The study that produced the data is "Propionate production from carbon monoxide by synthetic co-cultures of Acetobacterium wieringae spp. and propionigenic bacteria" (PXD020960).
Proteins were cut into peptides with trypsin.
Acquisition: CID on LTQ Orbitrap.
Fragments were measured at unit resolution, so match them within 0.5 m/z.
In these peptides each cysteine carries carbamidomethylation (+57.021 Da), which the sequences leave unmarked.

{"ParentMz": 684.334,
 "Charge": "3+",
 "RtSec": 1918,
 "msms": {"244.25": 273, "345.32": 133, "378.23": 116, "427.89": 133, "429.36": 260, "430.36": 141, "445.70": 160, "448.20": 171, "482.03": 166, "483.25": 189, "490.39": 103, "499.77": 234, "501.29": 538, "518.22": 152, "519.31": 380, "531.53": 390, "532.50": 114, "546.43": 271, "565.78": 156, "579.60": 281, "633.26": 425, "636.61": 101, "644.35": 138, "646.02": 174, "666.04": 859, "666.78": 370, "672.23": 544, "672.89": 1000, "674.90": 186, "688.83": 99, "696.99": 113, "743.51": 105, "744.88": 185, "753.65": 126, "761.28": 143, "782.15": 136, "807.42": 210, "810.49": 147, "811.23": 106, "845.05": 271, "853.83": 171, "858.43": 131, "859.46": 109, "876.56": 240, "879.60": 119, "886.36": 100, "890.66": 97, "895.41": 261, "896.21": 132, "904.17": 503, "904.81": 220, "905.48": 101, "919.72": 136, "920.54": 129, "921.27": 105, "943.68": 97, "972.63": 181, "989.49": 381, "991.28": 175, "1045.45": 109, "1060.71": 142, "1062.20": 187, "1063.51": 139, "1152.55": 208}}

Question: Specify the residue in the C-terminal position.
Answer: Lysine, written K.

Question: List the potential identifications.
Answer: MKNDNGFIAALDQSGGSTPK, confident

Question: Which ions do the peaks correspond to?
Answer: 904.17 b18++ | 633.26 y7+ | 989.49 y10+ | 244.25 y2+ | 546.43 y6+ | 876.56 y9+ | 807.42 b7+ | 646.02 b12++ | 853.83 b17++ | 810.49 b16++ | 761.28 y8+ | 1060.71 y11+ | 782.15 y16++ or b15++ | 345.32 y3+ | 858.43 y9-H2O+ | 753.65 b14++ | 743.51 y8-H2O+

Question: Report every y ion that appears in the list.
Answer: y2, y3, y6, y7, y8, y9, y10 and y11.

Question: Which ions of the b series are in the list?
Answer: b7, b12, b14, b16, b17 and b18.

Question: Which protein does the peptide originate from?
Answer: fructose-bisphosphate aldolase (LNN31_18115, A0ABY6HDV0, Acetobacterium wieringae), residues 9 to 28; it is shared, with other genes numbering 2.

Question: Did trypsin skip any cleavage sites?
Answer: 1, after K2.